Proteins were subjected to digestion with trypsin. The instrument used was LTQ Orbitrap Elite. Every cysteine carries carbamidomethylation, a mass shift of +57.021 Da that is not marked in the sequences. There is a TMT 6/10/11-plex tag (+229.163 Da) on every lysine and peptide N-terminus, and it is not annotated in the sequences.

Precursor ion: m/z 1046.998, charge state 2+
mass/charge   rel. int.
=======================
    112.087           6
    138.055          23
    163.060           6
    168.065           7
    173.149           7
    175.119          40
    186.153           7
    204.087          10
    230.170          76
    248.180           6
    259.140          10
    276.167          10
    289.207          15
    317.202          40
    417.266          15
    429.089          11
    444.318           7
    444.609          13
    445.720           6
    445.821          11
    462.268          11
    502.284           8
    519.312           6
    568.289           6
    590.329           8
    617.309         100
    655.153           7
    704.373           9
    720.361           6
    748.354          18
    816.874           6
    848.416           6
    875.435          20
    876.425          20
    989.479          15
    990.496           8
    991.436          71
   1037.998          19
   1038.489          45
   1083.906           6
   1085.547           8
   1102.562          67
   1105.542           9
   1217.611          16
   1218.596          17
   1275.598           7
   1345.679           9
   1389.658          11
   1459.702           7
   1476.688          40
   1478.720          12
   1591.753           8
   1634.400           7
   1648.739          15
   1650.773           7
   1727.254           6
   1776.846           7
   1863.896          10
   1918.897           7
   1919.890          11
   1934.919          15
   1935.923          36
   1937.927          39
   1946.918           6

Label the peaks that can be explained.
175.119 [y1], 276.167 [y2], 462.268 [y4], 590.329 [y5], 704.373 [y6], 875.435 [y8], 989.479 [y9], 1102.562 [y10], 1476.688 [y13], 1648.739 [y15], 317.202 [b1], 502.284 [b3], 617.309 [b4], 748.354 [b5], 991.436 [b7], 1275.598 [b10], 1918.897 [b16], 259.140 [y2-NH3], 1085.547 [y10-NH3], 289.207 [a1], 417.266 [a2], 720.361 [a5], 1037.998 [parent-H2O 2+], 1038.489 [parent-NH3 2+], 112.087 [R-NH3 immonium], 230.170 [cleaved tag], 1919.890 [b16 M+1]

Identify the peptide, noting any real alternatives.
SQGDMQDLNGNNQSVTR (99%)

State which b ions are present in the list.
b1, b3, b4, b5, b7, b10 and b16.

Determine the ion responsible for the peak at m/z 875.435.
The m/z 875.435 peak is y8, meaning the last 8 residues (GNNQSVTR), charge 1+.